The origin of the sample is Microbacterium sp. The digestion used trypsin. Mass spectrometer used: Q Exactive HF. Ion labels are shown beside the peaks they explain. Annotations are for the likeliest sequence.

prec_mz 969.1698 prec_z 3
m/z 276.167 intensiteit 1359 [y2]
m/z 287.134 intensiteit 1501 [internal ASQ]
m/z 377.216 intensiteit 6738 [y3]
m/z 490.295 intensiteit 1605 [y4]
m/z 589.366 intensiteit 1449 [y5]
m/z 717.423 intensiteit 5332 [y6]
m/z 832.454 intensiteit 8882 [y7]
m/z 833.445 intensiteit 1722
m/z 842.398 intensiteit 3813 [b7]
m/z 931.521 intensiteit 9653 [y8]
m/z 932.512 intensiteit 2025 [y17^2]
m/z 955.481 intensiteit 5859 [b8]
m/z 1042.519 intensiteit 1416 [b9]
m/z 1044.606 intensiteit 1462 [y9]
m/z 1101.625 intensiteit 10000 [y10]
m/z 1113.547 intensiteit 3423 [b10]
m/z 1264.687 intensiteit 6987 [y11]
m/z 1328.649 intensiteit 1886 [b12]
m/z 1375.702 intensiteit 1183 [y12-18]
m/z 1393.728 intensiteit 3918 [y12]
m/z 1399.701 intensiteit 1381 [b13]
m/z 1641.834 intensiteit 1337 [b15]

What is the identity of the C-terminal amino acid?
Arginine, written R.

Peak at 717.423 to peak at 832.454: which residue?
They sit 115.031 apart, and that matches aspartate (D) (residue mass 115.027).

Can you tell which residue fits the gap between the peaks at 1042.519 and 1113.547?
Gap 71.028: alanine (A), residue mass 71.037.

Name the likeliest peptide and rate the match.
DIDRDNILSASQALEYGIVDQVLTTR (high, 99%)

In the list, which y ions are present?
y2, y3, y4, y5, y6, y7, y8, y9, y10, y11, y12 and y17.

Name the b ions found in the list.
b7, b8, b9, b10, b12, b13 and b15.

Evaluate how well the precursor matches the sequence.
Theory gives m/z 969.1682; the error is then +1.6 ppm.